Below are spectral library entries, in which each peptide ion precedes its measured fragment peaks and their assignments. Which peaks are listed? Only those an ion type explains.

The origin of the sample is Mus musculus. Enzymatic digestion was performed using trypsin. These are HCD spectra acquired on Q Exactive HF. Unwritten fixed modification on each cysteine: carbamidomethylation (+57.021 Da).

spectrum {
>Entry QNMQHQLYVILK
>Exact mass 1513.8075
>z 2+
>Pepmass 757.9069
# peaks
129.102 (78) y1-18
130.086 (63) y1-17
136.075 (51) imm Y
147.112 (100) y1
213.158 (6) internal VI
225.097 (16) b2-18
226.081 (13) b2-17
242.185 (15) y2-18
243.107 (35) b2
260.196 (87) y2
266.122 (13) internal QH
357.121 (13) b3-17
373.279 (37) y3
374.147 (18) b3
375.159 (11) b6-18^2+
376.219 (6) internal LYV
431.700 (18) b7-18^2+
440.704 (12) b7^2+
472.348 (12) y4
484.192 (11) b4-18
513.235 (23) b8-18^2+
522.236 (10) b8^2+
562.767 (12) b9-18^2+
622.241 (16) b5-17
635.410 (13) y5
639.262 (19) b5
748.494 (15) y6
748.901 (13) prec-18^2+
749.397 (16) prec-17^2+
750.298 (32) b6-17
767.320 (12) b6
862.395 (11) b7-18
863.378 (39) b7-17
876.550 (13) y7
880.405 (17) b7
1013.611 (26) y8
1025.453 (15) b8-18
1026.440 (50) b8-17
1043.474 (23) b8
1125.513 (47) b9-17
1142.538 (26) b9
1238.594 (21) b10-17
1255.618 (10) b10
}
Confidence: 99%

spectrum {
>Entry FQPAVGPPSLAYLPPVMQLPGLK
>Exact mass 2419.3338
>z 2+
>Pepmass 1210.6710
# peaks
120.081 (23) imm F
141.101 (6) internal PA-28
155.081 (4) internal GP
169.096 (36) internal PA
259.107 (5) b2-17
268.164 (34) internal PAV
276.133 (40) b2
294.181 (5) internal PPV
325.186 (6) internal PAVG
373.185 (4) b3
395.229 (5) internal PPSL
414.269 (40) y4
425.220 (4) internal PPVM
444.222 (5) b4
527.352 (5) y5
553.279 (11) internal PPVMQ
600.315 (6) b6
629.323 (4) internal PPSLAY
666.357 (24) internal PPVMQL
911.023 (6) y17^2+
911.521 (11) y17^2+ isotope
1079.623 (100) y10
1192.705 (13) y11
1355.763 (6) y12
1426.805 (14) y13
}
Confidence: 99%